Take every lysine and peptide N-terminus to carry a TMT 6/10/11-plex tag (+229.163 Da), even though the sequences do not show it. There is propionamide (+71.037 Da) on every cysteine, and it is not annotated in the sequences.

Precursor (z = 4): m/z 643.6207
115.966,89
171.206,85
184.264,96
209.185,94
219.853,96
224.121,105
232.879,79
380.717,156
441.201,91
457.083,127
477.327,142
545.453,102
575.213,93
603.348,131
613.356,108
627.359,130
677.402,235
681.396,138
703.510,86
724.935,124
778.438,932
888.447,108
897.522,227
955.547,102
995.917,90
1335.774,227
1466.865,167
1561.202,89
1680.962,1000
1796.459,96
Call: VYSPHVLNLTLVDLPGM(+15.99)TK - 90%
Formula: C112[13C]8H197N25[15N]2O32S
Theoretical neutral mass: 2570.4548 Da
Error: -0.4 ppm
Intensity explained: 56%
Backbone bonds with an ion: 4 of 18
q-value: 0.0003
Taxon: Mus musculus
Precursor neutral mass: 2570.454 Da
Residues whose order the peaks leave open: V1-L11, V12-D13, P15-M17, T18-K19
Peak assignments:
mz,ion
380.717,y5-H2O++
477.327,y2
724.935,b11-H2O++
778.438,y5
897.522,b14++
1335.774,b10-H2O
1466.865,b11
1680.962,b13

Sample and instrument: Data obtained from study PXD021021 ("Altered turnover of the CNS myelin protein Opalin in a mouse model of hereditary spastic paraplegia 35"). Source species: Mus musculus. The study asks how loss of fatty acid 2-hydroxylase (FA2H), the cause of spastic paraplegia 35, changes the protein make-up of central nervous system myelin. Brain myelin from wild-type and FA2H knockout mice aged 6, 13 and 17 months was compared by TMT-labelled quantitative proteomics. Enzymatic digestion was performed using trypsin. What were the spectra measured on? LTQ Orbitrap Velos. Where isotope peaks gave a fragment's charge, it was converted to its singly charged m/z.